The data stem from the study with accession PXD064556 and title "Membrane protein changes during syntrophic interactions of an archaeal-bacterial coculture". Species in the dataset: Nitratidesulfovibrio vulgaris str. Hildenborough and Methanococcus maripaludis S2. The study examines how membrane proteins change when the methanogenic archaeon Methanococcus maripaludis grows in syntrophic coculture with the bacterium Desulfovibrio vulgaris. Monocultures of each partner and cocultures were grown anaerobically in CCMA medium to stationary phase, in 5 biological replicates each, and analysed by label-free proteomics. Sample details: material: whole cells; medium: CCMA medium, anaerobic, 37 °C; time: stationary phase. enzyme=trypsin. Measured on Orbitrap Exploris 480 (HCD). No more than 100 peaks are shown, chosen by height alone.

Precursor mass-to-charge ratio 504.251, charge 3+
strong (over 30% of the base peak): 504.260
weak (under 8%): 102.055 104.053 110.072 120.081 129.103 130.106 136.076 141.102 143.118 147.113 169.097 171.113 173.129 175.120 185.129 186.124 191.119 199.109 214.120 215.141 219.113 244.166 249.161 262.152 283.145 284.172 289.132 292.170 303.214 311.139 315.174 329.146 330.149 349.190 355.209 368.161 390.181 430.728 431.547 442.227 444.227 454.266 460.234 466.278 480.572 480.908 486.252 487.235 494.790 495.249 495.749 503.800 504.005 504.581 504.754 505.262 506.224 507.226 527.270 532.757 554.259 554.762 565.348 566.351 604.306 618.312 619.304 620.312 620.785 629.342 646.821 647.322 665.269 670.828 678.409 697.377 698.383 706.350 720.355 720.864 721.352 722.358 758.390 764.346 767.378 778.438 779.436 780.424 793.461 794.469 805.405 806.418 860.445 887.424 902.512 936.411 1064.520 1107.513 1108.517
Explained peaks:
- F immonium, 120.081
- Y immonium, 136.076
- y1, 175.120
- y10++, 646.821
- a2, 191.119
- y8, 1107.513
- y11++, 720.355
- y10++ isotope, 647.322
- y3, 466.278
- y4, 629.342
- y11+++, 480.572
- y8++, 554.259
- y6, 887.424
- b5-NH3, 444.227
- y11+++ isotope, 480.908
- y5, 758.390
- y9++, 618.312
- y8 isotope, 1108.517
- E immonium, 102.055
- b2, 219.113
- y2, 303.214
- y8++ isotope, 554.762
- y10+++, 431.547
- internal-KGY, 349.190
- y4++, 315.174
Putative IDs:
1) AFGKGYEEYYKR - 99%
Calculated monoisotopic mass: 1509.7252 Da; Explained intensity: 13%; Backbone bonds with an ion: 10 of 11; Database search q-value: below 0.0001; Protein match: H(2)/formate:CoB-CoM heterodisulfide,ferredoxin reductase subunit A (hdrA, Q6LWL2); Protein's organism: Methanococcus maripaludis; Observed mass: 1509.731 Da; Order not shown by the fragments: G5-Y6
Probably mixed in: NVDIPIAHK, charge 2, m/z 503.79; its peaks: y1 147.113, b2 214.120, y2 284.172, b3 329.146, y3 355.209, y5 565.348, y7 793.461